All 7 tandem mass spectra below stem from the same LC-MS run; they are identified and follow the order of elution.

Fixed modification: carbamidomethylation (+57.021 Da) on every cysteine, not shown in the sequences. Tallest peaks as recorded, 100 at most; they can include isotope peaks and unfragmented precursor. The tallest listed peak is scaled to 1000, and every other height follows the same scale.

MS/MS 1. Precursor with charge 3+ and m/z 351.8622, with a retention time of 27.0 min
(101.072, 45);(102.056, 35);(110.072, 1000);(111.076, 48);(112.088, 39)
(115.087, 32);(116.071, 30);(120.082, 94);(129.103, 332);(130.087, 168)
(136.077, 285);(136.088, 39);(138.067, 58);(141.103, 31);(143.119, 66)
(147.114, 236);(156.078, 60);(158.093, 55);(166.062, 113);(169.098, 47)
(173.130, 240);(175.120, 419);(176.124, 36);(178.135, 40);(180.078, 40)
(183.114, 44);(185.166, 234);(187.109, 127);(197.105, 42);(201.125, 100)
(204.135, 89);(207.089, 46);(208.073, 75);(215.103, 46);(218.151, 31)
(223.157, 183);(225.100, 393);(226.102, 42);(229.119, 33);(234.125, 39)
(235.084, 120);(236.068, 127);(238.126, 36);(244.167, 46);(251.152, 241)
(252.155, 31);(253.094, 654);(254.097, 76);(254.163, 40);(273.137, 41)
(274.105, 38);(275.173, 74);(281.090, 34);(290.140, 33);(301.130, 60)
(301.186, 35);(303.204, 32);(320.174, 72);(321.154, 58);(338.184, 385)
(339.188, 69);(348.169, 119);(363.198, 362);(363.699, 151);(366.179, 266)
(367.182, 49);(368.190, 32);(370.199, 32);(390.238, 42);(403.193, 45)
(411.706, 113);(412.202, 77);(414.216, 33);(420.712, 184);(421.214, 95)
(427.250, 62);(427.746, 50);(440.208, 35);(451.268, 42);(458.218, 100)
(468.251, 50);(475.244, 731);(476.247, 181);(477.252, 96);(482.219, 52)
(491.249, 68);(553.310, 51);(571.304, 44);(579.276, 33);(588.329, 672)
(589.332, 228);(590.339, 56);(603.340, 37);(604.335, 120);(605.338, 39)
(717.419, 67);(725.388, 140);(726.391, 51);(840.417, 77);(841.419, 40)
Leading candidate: VIDHLHYR isolated at M+1
P(correct): 0.99
Could also be: none
Modifications: none | Elemental formula: C48H73N15O12 | Bond coverage: 6 of 7 | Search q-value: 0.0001
Matched peaks: immonium H = 110.07 | immonium H 13C = 111.08 | immonium R-NH3 = 112.09 | immonium Y = 136.08 | y1-NH3 = 158.09 | y1 = 175.12 | y1 13C = 176.12 | a2 = 185.17 | internal ID-CO = 201.13 | internal HL-CO = 223.16 | internal DH-CO = 225.10 | internal DH-CO 13C = 226.10 | internal ID = 229.12 | y3++ = 238.13 | internal HL = 251.15 | internal HL 13C = 252.16 | internal DH = 253.09 | internal DH 13C = 254.10 | internal HY-CO = 273.14 | internal HY = 301.13 | y2-H2O = 320.17 | y2-NH3 = 321.15 | y2 = 338.18 | y2 13C = 339.19 | y5++ = 363.20 | y5++ 13C = 363.70 | internal IDH = 366.18 | internal IDH 13C = 367.18 | y6-H2O++ = 411.71 | y6-NH3++ = 412.20 | internal LHY = 414.22 | y6++ = 420.71 | y6++ 13C = 421.21 | y3-NH3 = 458.22 | y7-H2O++ = 468.25 | y3 = 475.24 | y3 13C = 476.25 | y3 13C2 = 477.25 | y4-NH3 = 571.30 | y4 = 588.33 | y4 13C = 589.33 | y4 13C2 = 590.34 | y5 = 725.39 | y5 13C = 726.39 | y6 = 840.42 | y6 13C = 841.42

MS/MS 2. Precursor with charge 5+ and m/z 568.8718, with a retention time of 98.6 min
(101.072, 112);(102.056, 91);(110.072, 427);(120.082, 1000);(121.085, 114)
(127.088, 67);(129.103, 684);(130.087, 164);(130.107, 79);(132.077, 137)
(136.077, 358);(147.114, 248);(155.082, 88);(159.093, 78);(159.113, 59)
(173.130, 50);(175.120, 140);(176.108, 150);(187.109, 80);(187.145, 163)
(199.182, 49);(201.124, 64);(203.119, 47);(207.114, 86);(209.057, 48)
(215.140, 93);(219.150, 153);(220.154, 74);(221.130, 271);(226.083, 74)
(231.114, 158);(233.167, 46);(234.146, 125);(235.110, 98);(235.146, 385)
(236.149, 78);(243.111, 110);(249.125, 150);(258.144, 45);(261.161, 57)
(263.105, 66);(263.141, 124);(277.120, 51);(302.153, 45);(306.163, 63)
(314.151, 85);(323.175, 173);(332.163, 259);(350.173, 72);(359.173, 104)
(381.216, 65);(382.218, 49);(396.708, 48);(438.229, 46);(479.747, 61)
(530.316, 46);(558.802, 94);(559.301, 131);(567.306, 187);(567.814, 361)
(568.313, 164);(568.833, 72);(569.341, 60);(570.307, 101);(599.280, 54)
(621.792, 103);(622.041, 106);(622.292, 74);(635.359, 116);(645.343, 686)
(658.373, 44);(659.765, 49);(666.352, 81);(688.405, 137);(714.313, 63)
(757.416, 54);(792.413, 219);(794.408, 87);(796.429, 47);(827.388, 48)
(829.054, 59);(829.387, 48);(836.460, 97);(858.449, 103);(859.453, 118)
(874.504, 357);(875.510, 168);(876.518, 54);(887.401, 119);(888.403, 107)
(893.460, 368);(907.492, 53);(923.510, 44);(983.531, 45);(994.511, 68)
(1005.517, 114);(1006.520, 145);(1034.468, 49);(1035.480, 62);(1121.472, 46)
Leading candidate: NQISEFRDDELEHLNTALDHDAEK isolated at M+1
P(correct): 0.85
Could also be: none
Modifications: none | Elemental formula: C119H183N35O46 | Bond coverage: 6 of 23 | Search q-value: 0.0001
Matched peaks: immonium Q = 101.07 | immonium E = 102.06 | immonium H = 110.07 | immonium F = 120.08 | immonium F 13C = 121.09 | y1-H2O = 129.10 | y1-NH3 = 130.09 | y1-H2O 13C = 130.11 | y1 = 147.11 | b2-NH3 = 226.08 | b2 = 243.11 | y2-H2O = 258.14 | b7++ = 438.23 | y5 = 599.28 | y6 = 714.31 | y14-H2O++ = 794.41 | y7 = 827.39

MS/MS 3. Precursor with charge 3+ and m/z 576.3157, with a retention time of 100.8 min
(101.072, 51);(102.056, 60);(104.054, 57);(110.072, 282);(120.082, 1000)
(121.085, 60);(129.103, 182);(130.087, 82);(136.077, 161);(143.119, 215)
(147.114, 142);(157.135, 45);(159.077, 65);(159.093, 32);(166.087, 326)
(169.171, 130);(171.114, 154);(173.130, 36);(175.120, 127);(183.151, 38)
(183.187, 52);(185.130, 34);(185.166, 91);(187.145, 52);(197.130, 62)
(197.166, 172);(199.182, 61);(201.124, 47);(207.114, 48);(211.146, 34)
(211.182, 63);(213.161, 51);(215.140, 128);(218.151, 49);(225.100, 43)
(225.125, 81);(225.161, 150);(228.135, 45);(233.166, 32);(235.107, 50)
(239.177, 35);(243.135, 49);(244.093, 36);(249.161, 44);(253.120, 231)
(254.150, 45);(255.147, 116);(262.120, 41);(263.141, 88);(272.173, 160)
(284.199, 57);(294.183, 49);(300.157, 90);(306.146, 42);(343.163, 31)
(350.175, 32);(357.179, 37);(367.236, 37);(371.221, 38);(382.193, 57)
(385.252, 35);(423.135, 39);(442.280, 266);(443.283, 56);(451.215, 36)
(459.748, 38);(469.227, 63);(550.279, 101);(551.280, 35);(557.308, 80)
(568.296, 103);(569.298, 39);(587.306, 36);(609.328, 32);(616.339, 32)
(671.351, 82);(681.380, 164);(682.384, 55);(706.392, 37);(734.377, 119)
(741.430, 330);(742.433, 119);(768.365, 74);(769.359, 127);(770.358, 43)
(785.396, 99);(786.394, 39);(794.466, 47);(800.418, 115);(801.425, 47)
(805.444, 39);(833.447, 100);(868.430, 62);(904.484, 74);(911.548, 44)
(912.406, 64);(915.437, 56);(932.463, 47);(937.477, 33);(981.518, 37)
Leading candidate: MIHSVLIFNNDGLPR isolated at M+1
P(correct): 0.99
Could also be: none
Modifications: none | Elemental formula: C77H124N22O21S | Bond coverage: 11 of 14 | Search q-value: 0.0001
Matched peaks: immonium M = 104.05 | immonium H = 110.07 | immonium F = 120.08 | immonium F 13C = 121.09 | y1 = 175.12 | y2-NH3 = 255.15 | y2 = 272.17 | b3 = 382.19 | y4 = 442.28 | y4 13C = 443.28 | b4-H2O = 451.22 | b4 = 469.23 | b5-H2O = 550.28 | b5-H2O 13C = 551.28 | y5 = 557.31 | b5 = 568.30 | b5 13C = 569.30 | y6 = 671.35 | b6 = 681.38 | b6 13C = 682.38 | y7-NH3 = 768.37 | y7 = 785.40 | y7 13C = 786.39 | b7 = 794.47 | y8-NH3 = 915.44 | y8 = 932.46

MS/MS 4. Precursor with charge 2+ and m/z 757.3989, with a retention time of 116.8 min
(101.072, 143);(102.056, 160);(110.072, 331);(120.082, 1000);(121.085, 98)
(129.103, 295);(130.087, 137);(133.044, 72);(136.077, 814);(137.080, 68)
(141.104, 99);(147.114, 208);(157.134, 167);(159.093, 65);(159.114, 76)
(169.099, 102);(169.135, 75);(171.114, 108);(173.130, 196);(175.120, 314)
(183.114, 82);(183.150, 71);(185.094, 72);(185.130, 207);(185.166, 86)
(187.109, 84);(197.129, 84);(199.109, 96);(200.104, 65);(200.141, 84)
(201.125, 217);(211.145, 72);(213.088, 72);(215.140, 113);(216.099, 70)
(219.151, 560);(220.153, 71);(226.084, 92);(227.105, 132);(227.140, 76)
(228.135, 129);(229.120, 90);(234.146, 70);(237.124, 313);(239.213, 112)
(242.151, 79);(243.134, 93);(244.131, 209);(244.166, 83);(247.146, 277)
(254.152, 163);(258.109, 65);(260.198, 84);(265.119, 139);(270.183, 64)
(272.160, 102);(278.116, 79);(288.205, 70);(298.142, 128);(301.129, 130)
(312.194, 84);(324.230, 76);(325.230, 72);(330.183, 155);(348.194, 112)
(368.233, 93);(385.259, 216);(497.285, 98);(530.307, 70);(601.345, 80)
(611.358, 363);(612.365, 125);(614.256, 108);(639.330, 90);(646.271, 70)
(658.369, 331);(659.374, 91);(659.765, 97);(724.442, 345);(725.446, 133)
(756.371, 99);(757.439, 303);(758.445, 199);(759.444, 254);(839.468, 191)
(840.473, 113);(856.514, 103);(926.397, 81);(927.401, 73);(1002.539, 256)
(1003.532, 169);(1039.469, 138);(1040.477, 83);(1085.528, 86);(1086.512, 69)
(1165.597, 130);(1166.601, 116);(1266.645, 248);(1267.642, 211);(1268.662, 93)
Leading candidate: FVTYYDLPEPLR isolated at M+1
P(correct): 0.99
Could also be: none
Modifications: none | Elemental formula: C73H105N15O20 | Bond coverage: 9 of 11 | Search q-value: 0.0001
Matched peaks: immonium E = 102.06 | immonium F = 120.08 | immonium F 13C = 121.09 | immonium Y = 136.08 | immonium Y 13C = 137.08 | y1 = 175.12 | a2 = 219.15 | a2 13C = 220.15 | b2 = 247.15 | y2 = 288.21 | b3-H2O = 330.18 | b3 = 348.19 | y3-NH3 = 368.23 | y3 = 385.26 | y5 = 611.36 | y5 13C = 612.37 | y6 = 724.44 | y6 13C = 725.45 | y7 = 839.47 | y7 13C = 840.47 | y8 = 1002.54 | y9 = 1165.60 | y9 13C = 1166.60 | y10 = 1266.65 | y10 13C = 1267.64

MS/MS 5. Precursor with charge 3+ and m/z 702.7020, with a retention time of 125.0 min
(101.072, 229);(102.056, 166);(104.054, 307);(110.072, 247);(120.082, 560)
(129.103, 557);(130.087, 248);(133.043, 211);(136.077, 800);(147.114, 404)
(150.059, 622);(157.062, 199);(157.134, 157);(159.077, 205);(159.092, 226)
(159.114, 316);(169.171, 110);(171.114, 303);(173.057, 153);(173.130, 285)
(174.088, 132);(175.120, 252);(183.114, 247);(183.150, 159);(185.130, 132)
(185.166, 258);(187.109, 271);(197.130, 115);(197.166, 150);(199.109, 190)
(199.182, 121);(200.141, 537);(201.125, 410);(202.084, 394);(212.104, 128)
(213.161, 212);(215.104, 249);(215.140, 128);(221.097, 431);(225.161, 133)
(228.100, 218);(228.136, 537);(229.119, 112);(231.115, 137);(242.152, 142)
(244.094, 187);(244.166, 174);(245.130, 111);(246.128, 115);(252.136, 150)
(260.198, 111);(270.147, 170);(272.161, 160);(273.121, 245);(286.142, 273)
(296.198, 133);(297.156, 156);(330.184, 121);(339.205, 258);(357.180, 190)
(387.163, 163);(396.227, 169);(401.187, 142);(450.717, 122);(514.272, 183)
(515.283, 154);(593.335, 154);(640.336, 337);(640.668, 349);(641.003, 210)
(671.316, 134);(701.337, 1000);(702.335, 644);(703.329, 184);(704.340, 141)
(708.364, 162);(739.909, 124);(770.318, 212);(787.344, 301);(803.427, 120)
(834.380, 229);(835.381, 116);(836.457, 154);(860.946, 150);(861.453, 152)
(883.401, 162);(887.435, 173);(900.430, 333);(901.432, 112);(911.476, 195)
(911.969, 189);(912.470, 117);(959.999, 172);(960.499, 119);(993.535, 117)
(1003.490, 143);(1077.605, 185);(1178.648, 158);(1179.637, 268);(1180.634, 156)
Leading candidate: VSPTDQGELTGALKDLGFEK isolated at M+1
P(correct): 0.99
Could also be: none
Modifications: none | Elemental formula: C92H149N23O33 | Bond coverage: 10 of 19 | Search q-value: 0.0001
Matched peaks: immonium Q = 101.07 | immonium E = 102.06 | immonium F = 120.08 | y1-H2O = 129.10 | y1-NH3 = 130.09 | y1 = 147.11 | a2 = 159.11 | b2 = 187.11 | y5 = 593.34 | y18+++ = 640.34 | y18+++ 13C = 640.67 | y18+++ 13C2 = 641.00 | y6 = 708.36 | y15++ = 803.43 | y7 = 836.46 | y16++ = 860.95 | y16++ 13C = 861.45 | y17++ = 911.48 | y18++ = 960.00 | y18++ 13C = 960.50 | y10 = 1077.61 | y11 = 1178.65

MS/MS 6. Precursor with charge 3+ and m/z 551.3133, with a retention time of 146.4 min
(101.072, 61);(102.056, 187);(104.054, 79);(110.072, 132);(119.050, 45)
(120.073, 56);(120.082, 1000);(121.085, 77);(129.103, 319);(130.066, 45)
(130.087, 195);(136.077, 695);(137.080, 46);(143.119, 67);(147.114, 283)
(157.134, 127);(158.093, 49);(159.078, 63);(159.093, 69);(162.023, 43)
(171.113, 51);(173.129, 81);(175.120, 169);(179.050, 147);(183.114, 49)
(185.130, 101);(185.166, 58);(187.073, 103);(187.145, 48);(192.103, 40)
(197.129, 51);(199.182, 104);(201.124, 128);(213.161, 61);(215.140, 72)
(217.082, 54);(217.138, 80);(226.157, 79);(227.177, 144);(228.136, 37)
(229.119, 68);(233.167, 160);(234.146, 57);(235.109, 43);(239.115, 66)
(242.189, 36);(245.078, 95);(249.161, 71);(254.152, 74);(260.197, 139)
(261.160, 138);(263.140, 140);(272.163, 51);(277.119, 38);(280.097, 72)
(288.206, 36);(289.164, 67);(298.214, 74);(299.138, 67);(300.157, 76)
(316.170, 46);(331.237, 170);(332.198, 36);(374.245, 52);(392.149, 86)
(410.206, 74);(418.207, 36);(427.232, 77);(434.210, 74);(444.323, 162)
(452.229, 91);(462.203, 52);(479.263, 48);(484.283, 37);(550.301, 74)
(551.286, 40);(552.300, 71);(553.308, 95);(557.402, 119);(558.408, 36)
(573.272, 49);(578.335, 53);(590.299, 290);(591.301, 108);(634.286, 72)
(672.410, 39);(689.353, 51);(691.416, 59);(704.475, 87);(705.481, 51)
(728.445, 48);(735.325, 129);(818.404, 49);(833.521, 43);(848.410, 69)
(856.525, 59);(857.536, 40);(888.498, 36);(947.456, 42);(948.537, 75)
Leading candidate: KPSNYLDEFLLAIK isolated at M+1
P(correct): 0.99
Could also be: none
Modifications: none | Elemental formula: C78H123N17O22 | Bond coverage: 11 of 13 | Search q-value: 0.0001
Matched peaks: immonium E = 102.06 | immonium F = 120.08 | immonium F 13C = 121.09 | y1-H2O = 129.10 | y1-NH3 = 130.09 | immonium Y = 136.08 | immonium Y 13C = 137.08 | y1 = 147.11 | b2 = 226.16 | y2-H2O = 242.19 | y2 = 260.20 | internal LLA = 298.21 | internal PSN = 299.14 | y3 = 331.24 | internal FLL = 374.25 | internal DEF = 392.15 | b4-NH3 = 410.21 | b4 = 427.23 | y4 = 444.32 | internal PSNY = 462.20 | y5 = 557.40 | y5 13C = 558.41 | b5-NH3 = 573.27 | b5 = 590.30 | b5 13C = 591.30 | y6 = 704.48 | y6 13C = 705.48 | b7 = 818.40 | y7 = 833.52 | b8 = 947.46 | y8 = 948.54

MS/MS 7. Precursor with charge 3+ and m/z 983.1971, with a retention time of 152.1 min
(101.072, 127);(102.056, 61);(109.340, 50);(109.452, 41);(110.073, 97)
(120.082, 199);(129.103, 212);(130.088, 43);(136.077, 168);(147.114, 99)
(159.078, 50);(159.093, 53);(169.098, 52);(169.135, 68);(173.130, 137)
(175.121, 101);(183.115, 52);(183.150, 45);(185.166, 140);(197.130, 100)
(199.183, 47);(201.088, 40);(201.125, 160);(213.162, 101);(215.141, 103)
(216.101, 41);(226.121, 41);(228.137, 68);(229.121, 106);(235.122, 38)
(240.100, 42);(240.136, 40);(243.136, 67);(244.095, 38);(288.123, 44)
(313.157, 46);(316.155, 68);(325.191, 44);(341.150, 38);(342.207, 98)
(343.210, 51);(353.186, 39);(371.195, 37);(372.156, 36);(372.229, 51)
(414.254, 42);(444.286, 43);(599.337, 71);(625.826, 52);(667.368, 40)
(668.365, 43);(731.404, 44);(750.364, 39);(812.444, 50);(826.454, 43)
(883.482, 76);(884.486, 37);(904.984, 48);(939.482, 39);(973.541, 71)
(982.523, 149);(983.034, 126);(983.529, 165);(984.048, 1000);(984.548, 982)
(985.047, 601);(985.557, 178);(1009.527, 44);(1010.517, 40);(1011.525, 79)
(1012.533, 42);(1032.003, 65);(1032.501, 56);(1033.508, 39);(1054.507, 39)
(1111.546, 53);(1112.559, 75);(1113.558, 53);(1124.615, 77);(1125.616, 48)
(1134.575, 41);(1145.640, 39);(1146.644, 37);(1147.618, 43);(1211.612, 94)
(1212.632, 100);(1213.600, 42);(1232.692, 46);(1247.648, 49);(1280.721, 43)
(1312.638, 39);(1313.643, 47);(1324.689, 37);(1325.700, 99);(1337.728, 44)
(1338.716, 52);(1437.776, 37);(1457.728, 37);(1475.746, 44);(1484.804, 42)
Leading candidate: VPQIKPEDVDEIVFGGVLQANVGQAPAR isolated at M+1
P(correct): 0.90
Could also be: none
Modifications: none | Elemental formula: C131H212N36O41 | Bond coverage: 13 of 27 | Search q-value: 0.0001
Matched peaks: immonium Q = 101.07 | immonium E = 102.06 | immonium F = 120.08 | a2 = 169.14 | y1 = 175.12 | b2 = 197.13 | b3 = 325.19 | y4 = 414.25 | y6 = 599.34 | b11++ = 625.83 | y8 = 812.44 | y9 = 883.48 | y9 13C = 884.49 | y18-NH3++ = 904.98 | y10 = 1011.53 | y10 13C = 1012.53 | y11 = 1124.62 | y11 13C = 1125.62 | y13 = 1280.72 | y14 = 1337.73 | y15 = 1484.80

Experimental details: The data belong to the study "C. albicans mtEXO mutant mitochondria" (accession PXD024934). Sample source (organism): Candida albicans. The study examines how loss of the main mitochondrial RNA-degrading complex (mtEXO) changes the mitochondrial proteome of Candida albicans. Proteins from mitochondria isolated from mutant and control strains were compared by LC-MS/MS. Recorded for this sample: material: isolated mitochondria; extract: FASP trypsin digest. Digest: trypsin. Fragmentation was carried out by HCD, with LTQ Orbitrap Elite as the instrument.